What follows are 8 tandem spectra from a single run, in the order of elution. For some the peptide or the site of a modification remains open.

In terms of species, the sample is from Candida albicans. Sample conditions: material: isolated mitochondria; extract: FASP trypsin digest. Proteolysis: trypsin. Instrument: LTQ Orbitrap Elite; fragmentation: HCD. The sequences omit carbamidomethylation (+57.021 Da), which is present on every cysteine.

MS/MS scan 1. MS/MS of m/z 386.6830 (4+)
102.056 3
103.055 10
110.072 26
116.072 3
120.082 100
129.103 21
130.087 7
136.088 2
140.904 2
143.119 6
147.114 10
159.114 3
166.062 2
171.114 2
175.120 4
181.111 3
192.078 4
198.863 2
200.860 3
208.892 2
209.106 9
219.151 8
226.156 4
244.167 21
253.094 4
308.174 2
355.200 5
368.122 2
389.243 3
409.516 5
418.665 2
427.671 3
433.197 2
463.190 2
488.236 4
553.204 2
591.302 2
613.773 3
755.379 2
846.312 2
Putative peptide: FVAHDDNEKDEPK
Match probability: 0.90
PTMs: none
Error: +5.1 ppm
Precursor neutral mass: 1542.703 Da
Fragment matches:
Imm-E: 102.056
Imm-H: 110.072
Imm-F: 120.082
y1-18: 129.103
y1-17: 130.087
int(VA-28): 143.119
y1: 147.114
int(VA): 171.114
int(AH-28): 181.111
int(AH): 209.106
a2: 219.151
y2-18: 226.156
y2: 244.167
int(HD): 253.094
int(VAH): 308.174
y3-18: 355.200
int(HDD): 368.122
y10^3: 409.516
y11^3: 433.197
y4: 488.236
y10^2: 613.773

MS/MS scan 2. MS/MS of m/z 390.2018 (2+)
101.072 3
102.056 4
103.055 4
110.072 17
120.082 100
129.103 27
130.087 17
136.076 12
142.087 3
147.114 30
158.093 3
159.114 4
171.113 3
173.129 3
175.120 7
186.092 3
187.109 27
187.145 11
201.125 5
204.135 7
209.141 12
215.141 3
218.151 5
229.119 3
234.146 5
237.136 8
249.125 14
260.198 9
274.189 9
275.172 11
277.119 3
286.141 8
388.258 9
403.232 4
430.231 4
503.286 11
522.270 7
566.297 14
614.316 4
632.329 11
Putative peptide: FEDLGAK
Match probability: 0.99
PTMs: none
Error: +3.8 ppm
Precursor neutral mass: 778.389 Da
Fragment matches:
Imm-E: 102.056
Imm-F: 120.082
y1-18: 129.103
y1-17: 130.087
y1: 147.114
int(LG): 171.113
y2-17: 201.125
y2: 218.151
int(DL): 229.119
a2: 249.125
y3: 275.172
b2: 277.119
int(DLG): 286.141
y4: 388.258
y5: 503.286
y6-18: 614.316
y6: 632.329

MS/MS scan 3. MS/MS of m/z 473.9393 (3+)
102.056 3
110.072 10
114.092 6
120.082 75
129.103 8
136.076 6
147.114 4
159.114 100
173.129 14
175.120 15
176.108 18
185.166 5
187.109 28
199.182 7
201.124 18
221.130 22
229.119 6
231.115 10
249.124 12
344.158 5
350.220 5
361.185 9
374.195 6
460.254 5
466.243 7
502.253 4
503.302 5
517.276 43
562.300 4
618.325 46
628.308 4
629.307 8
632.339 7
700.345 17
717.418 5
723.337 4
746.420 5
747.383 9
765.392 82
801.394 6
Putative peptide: IVHPDILEAERK
Match probability: 0.90
PTMs: none
Error: +5.6 ppm
Precursor neutral mass: 1418.796 Da
Fragment matches:
Imm-E: 102.056
Imm-H: 110.072
y1-18: 129.103
y1: 147.114
a2: 185.166
b3: 350.220
y4: 503.302
b5: 562.300
y5: 632.339
Likely co-fragmented peptide: FTAYAGYR, 2+, precursor 474.74. Ions: y1 175.120, b2 249.124, y4 466.243, y5 629.307, y6 700.345, y7 801.394

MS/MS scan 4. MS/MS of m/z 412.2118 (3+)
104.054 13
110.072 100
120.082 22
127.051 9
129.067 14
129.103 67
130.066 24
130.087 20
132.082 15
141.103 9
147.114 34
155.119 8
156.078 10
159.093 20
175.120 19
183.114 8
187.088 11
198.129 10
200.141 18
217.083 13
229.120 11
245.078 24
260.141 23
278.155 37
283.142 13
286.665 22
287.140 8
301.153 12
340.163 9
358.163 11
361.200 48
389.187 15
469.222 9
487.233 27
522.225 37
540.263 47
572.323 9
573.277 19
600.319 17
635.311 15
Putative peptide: GDKWIIDEMK
Match probability: 0.99
PTMs: none
Error: +5.8 ppm
Precursor neutral mass: 1233.614 Da
Fragment matches:
Imm-M: 104.054
y1-18: 129.103
y1-17: 130.087
y1: 147.114
Imm-W: 159.093
y2: 278.155
b3-18: 283.142
b3: 301.153
int(IDE): 358.163
y3-18: 389.187
b4-18: 469.222
b4: 487.233
y4: 522.225
a5: 572.323
b5: 600.319
y5: 635.311

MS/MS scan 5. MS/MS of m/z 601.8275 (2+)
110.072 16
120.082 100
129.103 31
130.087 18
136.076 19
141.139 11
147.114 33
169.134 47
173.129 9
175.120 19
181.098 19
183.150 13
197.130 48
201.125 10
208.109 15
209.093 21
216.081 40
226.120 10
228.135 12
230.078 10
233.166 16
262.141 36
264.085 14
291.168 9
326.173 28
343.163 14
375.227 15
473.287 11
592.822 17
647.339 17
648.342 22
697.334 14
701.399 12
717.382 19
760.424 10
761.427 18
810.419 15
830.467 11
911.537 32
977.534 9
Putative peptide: QPFLDNIIDK
Match probability: 0.99
PTMs: none
Error: +5.1 ppm
Precursor neutral mass: 1201.640 Da
Fragment matches:
Imm-F: 120.082
y1-18: 129.103
y1-17: 130.087
y1: 147.114
b2-18: 208.109
b2-17: 209.093
b2: 226.120
y2: 262.141
int(LDN): 343.163
y3: 375.227
precursor-18^2: 592.822
b6-18: 697.334
y6: 717.382
b7-18: 810.419
y7: 830.467
y8: 977.534

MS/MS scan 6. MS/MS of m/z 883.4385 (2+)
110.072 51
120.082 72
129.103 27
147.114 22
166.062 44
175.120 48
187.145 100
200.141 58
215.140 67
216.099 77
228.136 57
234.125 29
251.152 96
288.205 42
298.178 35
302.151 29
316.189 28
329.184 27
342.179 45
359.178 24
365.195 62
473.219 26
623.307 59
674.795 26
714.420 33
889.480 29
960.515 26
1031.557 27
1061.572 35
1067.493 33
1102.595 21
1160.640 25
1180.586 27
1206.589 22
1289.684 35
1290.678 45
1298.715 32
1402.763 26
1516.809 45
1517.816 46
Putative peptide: NINMLIIDSEPYSEK
Match probability: 0.99
PTMs: none
Error: +1.2 ppm
Precursor neutral mass: 1764.862 Da
Fragment matches:
y1-18: 129.103
y1: 147.114
a2: 200.141
b2: 228.136
b3: 342.179
b4: 473.219
y5: 623.307
y9: 1067.493
y10: 1180.586

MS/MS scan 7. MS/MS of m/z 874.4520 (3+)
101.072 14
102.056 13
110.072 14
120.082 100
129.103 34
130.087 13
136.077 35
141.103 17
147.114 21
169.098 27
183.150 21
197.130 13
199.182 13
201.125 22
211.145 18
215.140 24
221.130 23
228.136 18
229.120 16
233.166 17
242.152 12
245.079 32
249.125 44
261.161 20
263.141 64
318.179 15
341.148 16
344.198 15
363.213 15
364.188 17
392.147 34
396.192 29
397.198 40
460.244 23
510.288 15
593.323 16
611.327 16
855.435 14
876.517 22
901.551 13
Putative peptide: DEFLVQSNVSNPQDFPFIIIGNK
Match probability: 0.90
PTMs: none
Error: +6.4 ppm
Precursor neutral mass: 2620.334 Da
Fragment matches:
Imm-Q: 101.072
Imm-E: 102.056
Imm-F: 120.082
y1-18: 129.103
y1-17: 130.087
y1: 147.114
b2: 245.079
y2: 261.161
y3: 318.179
int(PQD): 341.148
b3: 392.147
y8: 901.551

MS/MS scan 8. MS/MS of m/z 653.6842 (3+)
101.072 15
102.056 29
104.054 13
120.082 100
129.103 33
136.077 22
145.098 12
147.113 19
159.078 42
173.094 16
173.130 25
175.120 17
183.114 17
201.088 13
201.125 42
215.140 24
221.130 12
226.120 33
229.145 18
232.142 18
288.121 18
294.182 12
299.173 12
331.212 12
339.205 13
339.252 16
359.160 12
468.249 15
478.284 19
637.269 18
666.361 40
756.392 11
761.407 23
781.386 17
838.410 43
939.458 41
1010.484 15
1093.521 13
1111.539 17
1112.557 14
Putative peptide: QAVITNELVDIITGASSLD
Match probability: 0.60
Precursor neutral mass: 1958.031 Da
Fragment matches:
a1: 101.072
Imm-E: 102.056
b3: 299.173
b7: 756.392
Likely co-fragmented peptide: TGEAFMIVTATGDSTFVGR, 3+, precursor 653.99. Ions: b2 159.078, y1 175.120, y2 232.142, b3 288.121, b6 637.269, y6 666.361, y7 781.386, y8 838.410, y9 939.458, y10 1010.484, y11 1111.539